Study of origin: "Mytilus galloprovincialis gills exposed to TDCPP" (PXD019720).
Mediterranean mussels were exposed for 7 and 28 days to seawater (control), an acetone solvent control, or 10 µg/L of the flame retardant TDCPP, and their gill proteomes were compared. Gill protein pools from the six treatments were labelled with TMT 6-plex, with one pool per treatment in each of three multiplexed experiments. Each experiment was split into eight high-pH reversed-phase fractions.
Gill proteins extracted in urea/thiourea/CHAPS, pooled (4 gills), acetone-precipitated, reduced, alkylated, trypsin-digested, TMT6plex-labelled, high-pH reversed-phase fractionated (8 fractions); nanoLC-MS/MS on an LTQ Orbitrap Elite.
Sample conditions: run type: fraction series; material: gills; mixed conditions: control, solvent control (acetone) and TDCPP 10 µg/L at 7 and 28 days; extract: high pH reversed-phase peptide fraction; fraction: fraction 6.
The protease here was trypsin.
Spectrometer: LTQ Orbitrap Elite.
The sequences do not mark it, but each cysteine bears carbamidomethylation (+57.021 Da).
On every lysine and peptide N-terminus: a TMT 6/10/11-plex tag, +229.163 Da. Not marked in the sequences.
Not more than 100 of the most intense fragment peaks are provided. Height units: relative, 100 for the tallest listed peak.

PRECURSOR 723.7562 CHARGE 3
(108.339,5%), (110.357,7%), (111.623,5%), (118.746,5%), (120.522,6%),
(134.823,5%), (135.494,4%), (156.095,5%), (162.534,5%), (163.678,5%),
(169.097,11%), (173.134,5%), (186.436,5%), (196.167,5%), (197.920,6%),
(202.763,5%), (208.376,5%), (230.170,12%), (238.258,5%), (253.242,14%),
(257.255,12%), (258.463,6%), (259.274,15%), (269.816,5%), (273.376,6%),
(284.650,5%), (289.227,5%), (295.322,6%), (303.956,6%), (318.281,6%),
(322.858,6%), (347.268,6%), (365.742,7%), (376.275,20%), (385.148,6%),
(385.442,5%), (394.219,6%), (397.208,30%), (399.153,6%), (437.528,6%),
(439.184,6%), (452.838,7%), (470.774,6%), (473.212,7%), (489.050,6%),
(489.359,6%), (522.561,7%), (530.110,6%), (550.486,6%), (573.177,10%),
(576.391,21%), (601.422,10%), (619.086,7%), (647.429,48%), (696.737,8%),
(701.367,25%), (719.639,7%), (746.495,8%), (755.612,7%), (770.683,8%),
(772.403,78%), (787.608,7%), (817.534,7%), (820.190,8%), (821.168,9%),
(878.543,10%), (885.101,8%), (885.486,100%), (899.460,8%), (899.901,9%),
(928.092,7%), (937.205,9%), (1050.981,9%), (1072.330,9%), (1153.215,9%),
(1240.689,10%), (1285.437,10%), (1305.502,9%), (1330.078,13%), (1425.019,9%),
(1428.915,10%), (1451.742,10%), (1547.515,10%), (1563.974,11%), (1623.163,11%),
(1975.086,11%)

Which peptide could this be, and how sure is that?
DLNEALPALDAAVASLK [secure, 99%]

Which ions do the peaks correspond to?
230.170 (cleaved tag) | 376.275 (y1) | 397.208 (int PALD) | 489.359 (y2) | 576.391 (y3) | 647.429 (y4) | 701.367 (b4) | 746.495 (y5) | 772.403 (b5) | 817.534 (y6) | 885.486 (b6)

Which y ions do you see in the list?
y1, y2, y3, y4, y5 and y6.

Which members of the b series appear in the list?
b4, b5 and b6.

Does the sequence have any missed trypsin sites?
No site was missed.

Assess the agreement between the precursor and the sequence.
Computed m/z 723.7559, giving +0.4 ppm error.